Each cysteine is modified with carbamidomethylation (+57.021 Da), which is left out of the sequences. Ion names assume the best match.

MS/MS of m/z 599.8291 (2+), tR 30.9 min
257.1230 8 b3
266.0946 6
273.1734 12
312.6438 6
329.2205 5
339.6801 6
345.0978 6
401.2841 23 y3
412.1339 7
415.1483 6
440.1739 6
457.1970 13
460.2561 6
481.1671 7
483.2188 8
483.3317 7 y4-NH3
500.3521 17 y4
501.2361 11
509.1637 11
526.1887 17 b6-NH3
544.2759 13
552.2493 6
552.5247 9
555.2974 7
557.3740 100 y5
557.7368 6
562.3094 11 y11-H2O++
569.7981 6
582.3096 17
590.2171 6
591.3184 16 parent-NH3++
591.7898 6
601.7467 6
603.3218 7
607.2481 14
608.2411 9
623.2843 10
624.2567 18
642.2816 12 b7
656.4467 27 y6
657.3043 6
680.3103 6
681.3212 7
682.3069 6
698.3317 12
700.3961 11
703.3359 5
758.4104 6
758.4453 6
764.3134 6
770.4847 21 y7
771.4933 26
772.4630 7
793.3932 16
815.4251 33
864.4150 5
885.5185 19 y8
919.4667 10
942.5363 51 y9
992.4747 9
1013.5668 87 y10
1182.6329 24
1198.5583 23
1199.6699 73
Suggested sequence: GQAGDNVGVLLR [0.99]
Modifications: none | Matched intensity: 43% | Bonds covered: 8 of 11 | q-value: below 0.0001 | Measured neutral mass: 1197.644 Da

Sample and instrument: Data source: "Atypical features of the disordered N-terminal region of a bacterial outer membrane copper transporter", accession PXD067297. Taxonomy: Caulobacter vibrioides NA1000. Protein digestion was performed with trypsin. The data come from timsTOF Pro.